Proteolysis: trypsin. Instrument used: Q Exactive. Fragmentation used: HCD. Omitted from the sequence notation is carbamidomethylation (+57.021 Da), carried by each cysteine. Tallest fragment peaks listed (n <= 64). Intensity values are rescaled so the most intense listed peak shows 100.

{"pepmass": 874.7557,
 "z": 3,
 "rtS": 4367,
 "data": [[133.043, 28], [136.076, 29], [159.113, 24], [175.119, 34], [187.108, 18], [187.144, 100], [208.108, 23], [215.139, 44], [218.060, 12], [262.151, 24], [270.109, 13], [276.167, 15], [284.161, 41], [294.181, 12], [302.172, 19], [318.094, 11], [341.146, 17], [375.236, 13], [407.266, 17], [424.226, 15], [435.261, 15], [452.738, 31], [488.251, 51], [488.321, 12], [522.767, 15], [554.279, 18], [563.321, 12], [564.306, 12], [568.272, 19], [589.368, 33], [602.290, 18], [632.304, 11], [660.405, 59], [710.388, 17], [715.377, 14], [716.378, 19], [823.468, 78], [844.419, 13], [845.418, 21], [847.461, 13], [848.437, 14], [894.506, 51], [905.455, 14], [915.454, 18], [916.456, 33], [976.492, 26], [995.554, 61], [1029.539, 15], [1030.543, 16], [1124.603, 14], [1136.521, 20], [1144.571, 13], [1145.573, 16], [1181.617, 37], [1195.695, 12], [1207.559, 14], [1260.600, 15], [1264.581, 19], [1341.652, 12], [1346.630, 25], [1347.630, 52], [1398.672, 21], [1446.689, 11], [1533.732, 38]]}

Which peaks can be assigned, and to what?
175.119  y1
276.167  y2
375.236  y3
488.321  y4
589.368  y5
660.405  y6
823.468  y7
894.506  y8
995.554  y9
1124.603  y10
1181.617  y11
1341.652  y12
1398.672  y13
208.108  b2-H2O
435.261  b4-NH3
563.321  b5-H2O
564.306  b5-NH3
710.388  b6-H2O
848.437  b7-NH3
424.226  b7-H2O²⁺
905.455  b8-NH3
452.738  b8-H2O²⁺
976.492  b9-NH3
1136.521  b10-NH3
568.272  b10-H2O²⁺
1207.559  b11-NH3
1264.581  b12-NH3
632.304  b12-H2O²⁺
218.060  int. GC
133.043  imm. C(cam)
136.076  imm. Y

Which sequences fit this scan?
  QPLLEFHGACAGCGETAYATLVTR [secure]
Probably mixed in: TISVSDDLAELNPESR, 2+, precursor 873.43. Ions: b2 215.139, y2 262.151, b3 302.172, y4 488.251, y5 602.290, y6 715.377, y7 844.419, y8 915.454, b11 1144.571